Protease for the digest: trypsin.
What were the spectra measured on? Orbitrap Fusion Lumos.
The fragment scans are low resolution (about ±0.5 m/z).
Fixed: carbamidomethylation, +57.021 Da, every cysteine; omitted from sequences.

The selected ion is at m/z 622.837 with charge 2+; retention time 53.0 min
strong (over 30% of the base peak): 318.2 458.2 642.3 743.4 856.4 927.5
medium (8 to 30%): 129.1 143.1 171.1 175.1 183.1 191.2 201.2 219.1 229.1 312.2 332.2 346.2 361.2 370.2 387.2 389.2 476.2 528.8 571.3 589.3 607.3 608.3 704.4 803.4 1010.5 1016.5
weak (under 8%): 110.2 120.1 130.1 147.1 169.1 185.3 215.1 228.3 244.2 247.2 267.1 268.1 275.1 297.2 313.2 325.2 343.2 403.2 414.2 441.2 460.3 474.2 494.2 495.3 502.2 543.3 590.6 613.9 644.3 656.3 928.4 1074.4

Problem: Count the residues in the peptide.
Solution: Residues: 12.

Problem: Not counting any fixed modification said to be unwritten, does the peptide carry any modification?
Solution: Yes, it is modified: oxidation on M3.

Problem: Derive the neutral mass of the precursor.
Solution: It is 1243.659 Da, since (m/z − 1.00728) × 2 gives that value.

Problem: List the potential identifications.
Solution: AVM[+15.9949]ALTALAPDR (99%)

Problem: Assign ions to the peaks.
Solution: 175.1 -> y1 | 387.2 -> y3 | 458.2 -> y4 | 571.3 -> y5 | 642.3 -> y6 | 743.4 -> y7 | 856.4 -> y8 | 927.5 -> y9 | 1074.4 -> y10 | 171.1 -> b2 | 318.2 -> b3 | 389.2 -> b4 | 502.2 -> b5 | 370.2 -> y3-NH3 | 441.2 -> y4-NH3 | 528.8 -> y10-H2O^2 | 656.3 -> b7-H2O | 143.1 -> a2 | 361.2 -> a4 | 474.2 -> a5 | 613.9 -> precursor-H2O^2 | 928.4 -> y9 iso1

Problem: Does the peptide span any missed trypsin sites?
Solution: No missed cleavages.

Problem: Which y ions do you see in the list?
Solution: y1, y3, y4, y5, y6, y7, y8, y9 and y10.

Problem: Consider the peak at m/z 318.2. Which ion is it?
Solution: What appears at m/z 318.2 is b3, namely the first 3 residues (AVM), charge 1+.